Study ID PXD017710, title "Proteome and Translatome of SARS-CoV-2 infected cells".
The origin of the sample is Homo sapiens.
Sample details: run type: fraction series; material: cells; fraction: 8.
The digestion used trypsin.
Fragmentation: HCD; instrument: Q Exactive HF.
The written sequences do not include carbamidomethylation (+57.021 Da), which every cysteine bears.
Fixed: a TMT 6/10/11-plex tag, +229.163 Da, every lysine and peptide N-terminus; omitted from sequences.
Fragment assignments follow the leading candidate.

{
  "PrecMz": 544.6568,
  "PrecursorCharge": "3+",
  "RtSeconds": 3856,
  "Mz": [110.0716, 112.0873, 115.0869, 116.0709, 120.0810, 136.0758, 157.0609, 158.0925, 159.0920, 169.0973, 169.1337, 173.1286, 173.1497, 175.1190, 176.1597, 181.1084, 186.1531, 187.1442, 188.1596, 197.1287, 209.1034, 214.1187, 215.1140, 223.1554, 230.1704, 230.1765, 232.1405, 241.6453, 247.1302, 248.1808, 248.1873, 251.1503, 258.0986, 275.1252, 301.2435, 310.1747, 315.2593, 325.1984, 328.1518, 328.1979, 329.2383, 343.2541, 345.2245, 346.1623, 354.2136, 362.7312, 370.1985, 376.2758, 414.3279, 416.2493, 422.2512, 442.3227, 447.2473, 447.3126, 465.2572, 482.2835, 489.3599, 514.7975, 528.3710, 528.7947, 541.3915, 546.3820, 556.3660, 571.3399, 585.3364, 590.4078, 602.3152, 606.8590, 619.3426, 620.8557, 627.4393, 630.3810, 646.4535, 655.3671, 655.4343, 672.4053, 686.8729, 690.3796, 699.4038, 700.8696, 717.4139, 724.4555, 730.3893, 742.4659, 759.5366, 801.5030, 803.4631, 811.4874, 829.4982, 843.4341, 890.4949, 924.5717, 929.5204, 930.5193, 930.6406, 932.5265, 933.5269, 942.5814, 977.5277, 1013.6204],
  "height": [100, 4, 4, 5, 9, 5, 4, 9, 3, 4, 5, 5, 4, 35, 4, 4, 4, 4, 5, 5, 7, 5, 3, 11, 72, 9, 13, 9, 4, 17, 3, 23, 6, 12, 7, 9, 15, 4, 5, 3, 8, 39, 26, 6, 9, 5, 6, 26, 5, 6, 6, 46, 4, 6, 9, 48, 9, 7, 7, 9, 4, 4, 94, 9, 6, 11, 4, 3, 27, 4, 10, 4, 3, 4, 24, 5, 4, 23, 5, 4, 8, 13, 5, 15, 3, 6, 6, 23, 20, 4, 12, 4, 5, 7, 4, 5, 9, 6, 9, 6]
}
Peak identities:
| m/z | ion |
|---|---|
| 110.0716 | immonium H |
| 556.3660 | b3+ |
| 230.1704 | cleaved tag |
| 482.2835 | y4+ |
| 442.3227 | b2+ |
| 343.2541 | b1+ |
| 175.1190 | y1+ |
| 619.3426 | y5+ |
| 345.2245 | y3+ |
| 655.4343 | b4+ |
| 811.4874 | b6-H2O+ |
| 251.1503 | internal HL |
| 690.3796 | y6+ |
| 829.4982 | b6+ |
| 742.4659 | b5+ |
| 315.2593 | a1+ |
| 232.1405 | y2+ |
| 724.4555 | b5-H2O+ |
| 275.1252 | internal HH |
| 890.4949 | y8+ |
| 223.1554 | internal HL-CO |
| 627.4393 | a4+ |
| 977.5277 | y9+ |
| 158.0925 | y1-NH3+ |
| 310.1747 | y5++ |
| 241.6453 | y4++ |
| 465.2572 | y4-NH3+ |
| 209.1034 | internal AH |
| 528.3710 | a3+ |
| 801.5030 | a6+ |
| 346.1623 | internal AHH |
| 803.4631 | y7+ |
| 942.5814 | b7+ |
| 1013.6204 | b8+ |
| 214.1187 | internal VN |
| 414.3279 | a2+ |
| 924.5717 | b7-H2O+ |
| 181.1084 | internal AH-CO |
| 112.0873 | immonium R-NH3 |
| 247.1302 | internal HH-CO |
| 602.3152 | y5-NH3+ |
| 215.1140 | y2-NH3+ |
| 328.1979 | y3-NH3+ |
Rank 1: IVNVSSLAHHLGR
Confidence: firm
Precursor mass error: +1.0 ppm; Backbone bonds with an ion: 12 of 12; Protein: Retinol dehydrogenase 11 (RDH11, Q8TC12); Protein's organism: Homo sapiens; Precursor neutral mass: 1630.949 Da